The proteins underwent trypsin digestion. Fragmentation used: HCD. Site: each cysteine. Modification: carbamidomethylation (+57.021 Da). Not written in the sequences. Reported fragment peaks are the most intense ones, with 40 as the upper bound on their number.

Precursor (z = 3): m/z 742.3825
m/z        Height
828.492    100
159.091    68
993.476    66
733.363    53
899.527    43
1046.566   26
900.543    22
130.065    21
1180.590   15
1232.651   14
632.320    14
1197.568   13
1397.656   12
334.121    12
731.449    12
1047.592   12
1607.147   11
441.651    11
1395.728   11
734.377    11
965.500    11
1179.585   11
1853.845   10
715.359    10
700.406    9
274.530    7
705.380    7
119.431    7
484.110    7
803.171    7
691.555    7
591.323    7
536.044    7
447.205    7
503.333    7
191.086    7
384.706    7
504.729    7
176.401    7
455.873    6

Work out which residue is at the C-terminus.
K, lysine.

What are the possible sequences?
RSTMVGTPYWM[Oxidation]APEVVTRK
Reliability: 99%
Lower-ranked matches: none in contention

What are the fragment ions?
159.09 (imm(W)), 334.12 (int(WM[Oxidation])), 447.21 (int(PYW)), 503.33 (y4), 632.32 (b6), 715.36 (b7-H2O), 731.45 (y6), 733.36 (b7), 828.49 (y7), 899.53 (y8), 993.48 (b9), 1046.57 (y9), 1179.59 (b10), 1180.59 (b10 isotope), 1232.65 (y10), 1395.73 (y11), 1397.66 (b12)